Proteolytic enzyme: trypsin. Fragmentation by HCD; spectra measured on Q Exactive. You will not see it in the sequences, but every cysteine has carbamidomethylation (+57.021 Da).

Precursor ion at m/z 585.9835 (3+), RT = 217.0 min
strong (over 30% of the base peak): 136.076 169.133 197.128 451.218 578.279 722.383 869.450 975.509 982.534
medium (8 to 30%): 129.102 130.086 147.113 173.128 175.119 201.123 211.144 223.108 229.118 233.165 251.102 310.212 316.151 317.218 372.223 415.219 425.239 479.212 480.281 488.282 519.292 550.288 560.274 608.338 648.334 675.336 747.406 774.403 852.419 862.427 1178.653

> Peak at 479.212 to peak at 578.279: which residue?
The interval measures 99.067 and matches valine (V), residue mass 99.068.

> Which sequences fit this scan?
YSLDVPVLFNQYGLK (0.99)

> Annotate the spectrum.
129.102 = y1-H2O, 130.086 = y1-NH3, 136.076 = Y immonium, 147.113 = y1, 169.133 = VP-CO internal, 173.128 = SL-CO internal, 197.128 = VP internal, 201.123 = SL internal, 223.108 = a2, 229.118 = LD internal, 251.102 = b2, 310.212 = PVL internal, 316.151 = SLD internal, 317.218 = y3, 415.219 = SLDV internal, 425.239 = LDVP internal, 451.218 = a4, 479.212 = b4, 480.281 = y4, 550.288 = a5, 560.274 = b5-H2O, 578.279 = b5, 608.338 = y5, 675.336 = b6, 722.383 = y6, 774.403 = b7, 852.419 = y7-NH3, 869.450 = y7, 982.534 = y8, 1178.653 = y10

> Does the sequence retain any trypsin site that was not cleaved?
No.

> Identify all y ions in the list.
y1, y3, y4, y5, y6, y7, y8 and y10.

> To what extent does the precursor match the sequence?
Using the theoretical m/z of 585.9821, one obtains an error of +2.5 ppm.

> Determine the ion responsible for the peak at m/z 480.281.
m/z 480.281 is assigned as y4, that is, the last 4 residues (YGLK), charge 1+.